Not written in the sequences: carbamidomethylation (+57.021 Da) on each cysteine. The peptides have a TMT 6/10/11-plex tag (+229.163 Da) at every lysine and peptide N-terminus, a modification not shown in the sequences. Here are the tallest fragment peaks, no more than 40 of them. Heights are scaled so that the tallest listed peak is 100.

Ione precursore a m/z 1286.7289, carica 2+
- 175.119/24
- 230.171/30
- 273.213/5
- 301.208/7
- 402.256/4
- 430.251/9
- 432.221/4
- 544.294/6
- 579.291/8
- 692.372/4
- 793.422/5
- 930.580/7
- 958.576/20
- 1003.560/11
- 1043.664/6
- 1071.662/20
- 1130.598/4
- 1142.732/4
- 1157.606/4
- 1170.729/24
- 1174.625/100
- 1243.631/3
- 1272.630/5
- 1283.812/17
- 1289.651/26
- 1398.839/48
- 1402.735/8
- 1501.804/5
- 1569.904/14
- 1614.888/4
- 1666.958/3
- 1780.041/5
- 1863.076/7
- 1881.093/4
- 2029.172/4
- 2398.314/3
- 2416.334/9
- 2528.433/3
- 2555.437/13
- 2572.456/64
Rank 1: AENGKLVIN[+0.9840]GNPITIFQER
Chance of being right: 0.99
Calculated mass: 2571.4426 Da
Share of listed intensity explained: 94%
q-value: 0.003
Protein match: Glyceraldehyde-3-phosphate dehydrogenase (GAPDH, P04406)
Protein positions: 62-80
Protein's organism: Homo sapiens
Neutral mass: 2571.443 Da
Order taken from the database: G4-K5, G10-N11, Q17-E18
Marked peaks: 175.119: y1+; 432.221: y3+; 579.291: y4+; 692.372: y5+; 793.422: y6+; 1003.560: y8+; 1174.625: y10+; 1289.651: y11+; 1402.735: y12+; 1501.804: y13+; 1614.888: y14+; 2029.172: y16+; 301.208: b1+; 430.251: b2+; 544.294: b3+; 958.576: b5+; 1071.662: b6+; 1170.729: b7+; 1283.812: b8+; 1398.839: b9+; 1569.904: b11+; 1666.958: b12+; 1780.041: b13+; 1881.093: b14+; 1157.606: y10-NH3+; 1272.630: y11-NH3+; 1863.076: b14-H2O+; 273.213: a1+; 402.256: a2+; 930.580: a5+; 1043.664: a6+; 1142.732: a7+; 2572.456: parent+; 230.171: whole tag

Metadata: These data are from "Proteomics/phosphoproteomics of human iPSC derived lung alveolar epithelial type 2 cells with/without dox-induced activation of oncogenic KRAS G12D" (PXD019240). The sample under study is from Homo sapiens. Sample conditions: strain: iPSC line with NKX2-1 GFP and SFTPC tdTomato reporters; material: iPSC-derived alveolar epithelial type 2 cells; genotype: doxycycline-inducible KRAS G12D in AAVS1; extract: whole proteome; tmt mix: doxycycline vs vehicle. For digestion, trypsin was used. Acquired on Q Exactive HF-X. Fragment m/z values are singly charged equivalents where a charge could be assigned, and as recorded otherwise.